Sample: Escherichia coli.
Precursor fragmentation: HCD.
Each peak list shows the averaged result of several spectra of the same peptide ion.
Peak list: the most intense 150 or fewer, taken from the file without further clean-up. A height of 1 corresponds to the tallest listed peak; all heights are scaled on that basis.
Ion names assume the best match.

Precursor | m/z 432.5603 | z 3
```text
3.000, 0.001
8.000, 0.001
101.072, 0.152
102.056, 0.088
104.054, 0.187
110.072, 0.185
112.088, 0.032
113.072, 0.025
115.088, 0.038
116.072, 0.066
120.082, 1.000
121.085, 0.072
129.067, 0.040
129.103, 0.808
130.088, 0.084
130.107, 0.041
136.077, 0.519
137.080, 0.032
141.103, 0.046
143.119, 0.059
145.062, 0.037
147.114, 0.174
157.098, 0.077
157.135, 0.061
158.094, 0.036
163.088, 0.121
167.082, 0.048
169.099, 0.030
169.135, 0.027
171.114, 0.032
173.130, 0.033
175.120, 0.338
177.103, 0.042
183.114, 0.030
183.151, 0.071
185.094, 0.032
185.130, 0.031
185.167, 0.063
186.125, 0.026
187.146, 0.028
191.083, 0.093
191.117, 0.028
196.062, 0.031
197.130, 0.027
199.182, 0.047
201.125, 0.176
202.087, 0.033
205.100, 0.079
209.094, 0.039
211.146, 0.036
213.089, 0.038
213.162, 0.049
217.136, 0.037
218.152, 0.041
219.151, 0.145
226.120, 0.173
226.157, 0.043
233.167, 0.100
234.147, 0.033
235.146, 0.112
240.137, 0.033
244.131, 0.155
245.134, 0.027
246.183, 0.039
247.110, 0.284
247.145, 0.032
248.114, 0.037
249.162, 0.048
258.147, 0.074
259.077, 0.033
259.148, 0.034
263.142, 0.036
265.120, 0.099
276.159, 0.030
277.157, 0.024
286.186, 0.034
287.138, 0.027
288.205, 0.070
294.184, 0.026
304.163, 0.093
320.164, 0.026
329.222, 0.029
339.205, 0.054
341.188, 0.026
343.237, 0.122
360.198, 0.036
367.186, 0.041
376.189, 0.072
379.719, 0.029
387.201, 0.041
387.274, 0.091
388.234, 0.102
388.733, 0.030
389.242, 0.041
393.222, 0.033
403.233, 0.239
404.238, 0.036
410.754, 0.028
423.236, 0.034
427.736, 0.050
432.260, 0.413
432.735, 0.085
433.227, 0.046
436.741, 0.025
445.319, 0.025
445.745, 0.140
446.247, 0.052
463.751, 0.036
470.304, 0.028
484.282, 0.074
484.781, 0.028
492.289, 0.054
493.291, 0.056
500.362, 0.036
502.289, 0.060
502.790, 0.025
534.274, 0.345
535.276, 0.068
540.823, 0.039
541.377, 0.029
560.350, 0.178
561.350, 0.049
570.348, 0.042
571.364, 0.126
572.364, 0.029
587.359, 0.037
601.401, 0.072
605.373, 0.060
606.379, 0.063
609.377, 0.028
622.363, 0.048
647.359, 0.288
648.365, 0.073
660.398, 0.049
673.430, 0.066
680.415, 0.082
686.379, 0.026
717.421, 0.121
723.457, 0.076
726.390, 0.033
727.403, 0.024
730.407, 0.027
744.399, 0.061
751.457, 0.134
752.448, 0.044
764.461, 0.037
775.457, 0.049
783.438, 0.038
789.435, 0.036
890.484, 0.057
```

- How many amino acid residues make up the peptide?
  A total of 10 residues.

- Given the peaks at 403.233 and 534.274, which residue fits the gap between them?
  That is a gap of 131.041, so it matches methionine (M) (residue mass 131.040).

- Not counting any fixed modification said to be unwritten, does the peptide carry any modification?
  No modification to report.

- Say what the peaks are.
  175.120 (y1 +R) | 304.163 (y2 +E) | 403.233 (y3 +V) | 534.274 (y4 +M) | 647.359 (y5 +L) | 775.457 (y6 +K) | 388.234 (y6(2+)) | 890.484 (y7 +D) | 445.745 (y7(2+)) | 502.289 (y8(2+) +I) | 158.094 (y1-NH3) | 287.138 (y2-NH3) | 379.719 (y6-NH3(2+)) | 436.741 (y7-H2O(2+)) | 744.399 (b6-H2O) | 102.056 (a1) | 265.120 (a2) | 470.304 (internal-IDKL) | 104.054 (M immonium) | 112.088 (R-NH3 immonium) | 136.077 (Y immonium) | 137.080 (Y immonium M+1) | 388.733 (y6(2+) M+1) | 404.238 (y3 M+1) | 446.247 (y7(2+) M+1) | 502.790 (y8(2+) M+1) | 535.276 (y4 M+1) | 648.365 (y5 M+1)

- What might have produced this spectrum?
  EYIDKLMVER [99%]

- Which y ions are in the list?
  y1, y2, y3, y4, y5, y6, y7 and y8.

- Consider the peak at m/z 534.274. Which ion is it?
  Assignment for m/z 534.274: y4, i.e. the last 4 residues (MVER), charge 1+.